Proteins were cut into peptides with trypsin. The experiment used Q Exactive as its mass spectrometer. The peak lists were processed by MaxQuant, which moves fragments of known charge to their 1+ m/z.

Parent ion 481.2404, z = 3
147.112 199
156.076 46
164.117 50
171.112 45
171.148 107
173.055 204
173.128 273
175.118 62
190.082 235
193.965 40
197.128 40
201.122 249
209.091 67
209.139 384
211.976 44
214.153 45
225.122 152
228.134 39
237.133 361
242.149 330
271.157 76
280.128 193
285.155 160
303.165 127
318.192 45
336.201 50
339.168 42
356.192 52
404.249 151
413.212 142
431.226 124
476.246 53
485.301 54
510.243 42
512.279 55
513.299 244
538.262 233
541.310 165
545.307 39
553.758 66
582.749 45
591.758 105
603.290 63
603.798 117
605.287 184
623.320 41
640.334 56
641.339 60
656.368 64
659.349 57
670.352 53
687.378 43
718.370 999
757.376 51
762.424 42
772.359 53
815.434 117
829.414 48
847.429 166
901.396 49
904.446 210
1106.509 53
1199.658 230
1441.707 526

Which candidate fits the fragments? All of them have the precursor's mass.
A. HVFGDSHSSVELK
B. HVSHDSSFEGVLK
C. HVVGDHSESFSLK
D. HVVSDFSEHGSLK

Candidate D. b and y ions matched: 4 for A, 4 for B, 7 for C and 17 for D.

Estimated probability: 0.99
Explained peaks: {"147.112": "y1", "209.139": "a2", "237.133": "b2", "271.157": "y5++", "318.192": "b3-H2O", "336.201": "b3", "404.249": "y4", "510.243": "y9++", "538.262": "b5", "541.310": "y5", "553.758": "y10++", "582.749": "b11-H2O++", "591.758": "b11++", "603.290": "y11++", "670.352": "y6", "757.376": "y7", "772.359": "b7", "901.396": "b8", "904.446": "y8", "1106.509": "y10", "1441.707": "precursor"}